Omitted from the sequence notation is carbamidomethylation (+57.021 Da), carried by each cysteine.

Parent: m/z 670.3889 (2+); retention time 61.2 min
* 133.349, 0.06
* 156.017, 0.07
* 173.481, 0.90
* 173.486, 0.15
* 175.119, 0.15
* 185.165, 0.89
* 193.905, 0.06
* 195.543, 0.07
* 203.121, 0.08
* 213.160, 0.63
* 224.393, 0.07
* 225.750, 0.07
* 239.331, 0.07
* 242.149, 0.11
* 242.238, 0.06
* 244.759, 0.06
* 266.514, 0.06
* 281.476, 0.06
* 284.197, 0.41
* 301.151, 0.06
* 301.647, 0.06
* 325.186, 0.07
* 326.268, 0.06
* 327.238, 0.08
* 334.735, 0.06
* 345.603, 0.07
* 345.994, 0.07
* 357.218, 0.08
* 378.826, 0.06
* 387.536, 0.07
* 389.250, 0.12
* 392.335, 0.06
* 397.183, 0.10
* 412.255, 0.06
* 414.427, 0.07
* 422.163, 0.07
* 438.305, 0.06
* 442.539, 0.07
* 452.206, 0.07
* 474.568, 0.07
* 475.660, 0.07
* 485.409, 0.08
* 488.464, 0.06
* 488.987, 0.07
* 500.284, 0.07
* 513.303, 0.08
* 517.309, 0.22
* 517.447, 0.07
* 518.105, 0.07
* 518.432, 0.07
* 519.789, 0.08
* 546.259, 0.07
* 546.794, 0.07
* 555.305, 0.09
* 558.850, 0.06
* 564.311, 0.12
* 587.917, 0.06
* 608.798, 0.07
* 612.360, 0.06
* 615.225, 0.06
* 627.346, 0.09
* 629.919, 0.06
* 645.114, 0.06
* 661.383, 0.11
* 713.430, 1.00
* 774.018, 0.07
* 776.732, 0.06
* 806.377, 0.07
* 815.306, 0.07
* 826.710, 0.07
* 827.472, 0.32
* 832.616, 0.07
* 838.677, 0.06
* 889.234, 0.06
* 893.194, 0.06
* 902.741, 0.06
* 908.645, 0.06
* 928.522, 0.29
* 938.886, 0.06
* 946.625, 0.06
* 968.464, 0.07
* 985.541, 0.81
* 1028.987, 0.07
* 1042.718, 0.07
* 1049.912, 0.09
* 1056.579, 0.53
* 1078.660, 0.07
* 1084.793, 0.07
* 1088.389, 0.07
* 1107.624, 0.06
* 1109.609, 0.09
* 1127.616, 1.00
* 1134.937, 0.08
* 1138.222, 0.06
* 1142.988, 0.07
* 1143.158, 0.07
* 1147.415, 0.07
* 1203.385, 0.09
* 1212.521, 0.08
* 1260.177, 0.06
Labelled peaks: 175.119: y1 | 389.250: y3 | 517.309: y4 | 713.430: y6 | 357.218: y6^2+ | 827.472: y7 | 928.522: y8 | 985.541: y9 | 1056.579: y10 | 1127.616: y11 | 564.311: y11^2+ | 213.160: b2 | 284.197: b3 | 412.255: b5 | 513.303: b6 | 627.346: b7 | 500.284: y4-NH3 | 519.789: y10-H2O^2+ | 1109.609: y11-H2O | 555.305: y11-H2O^2+ | 185.165: a2 | 661.383: parent-H2O^2+ | 242.149: internal QL | 301.151: internal AAGT | 325.186: internal PVQ
Sequence: IVAAGTNPVQLTR
Confidence in the match: 99%
Mods: none
Chemical formula: C58H102N18O18
Precursor error: +1.0 ppm
Backbone bonds with an ion: 9 of 12
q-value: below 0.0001
From protein: Uncharacterized protein (CHLRE_07g339150v5, A8ITH8)
Protein positions: 137-149
Protein's organism: Chlamydomonas reinhardtii
Stretches of unproven order: I1-V2, P8-V9, L11-T12

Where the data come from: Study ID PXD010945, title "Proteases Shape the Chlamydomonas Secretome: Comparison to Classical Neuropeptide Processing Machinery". The sample derives from Chlamydomonas reinhardtii. Conditions of this sample: material: soluble secretome of mating gametes; extract: SDS-PAGE gel slice, tryptic digest. Digestion enzyme: trypsin. MS/MS on Orbitrap Fusion, fragmentation by HCD.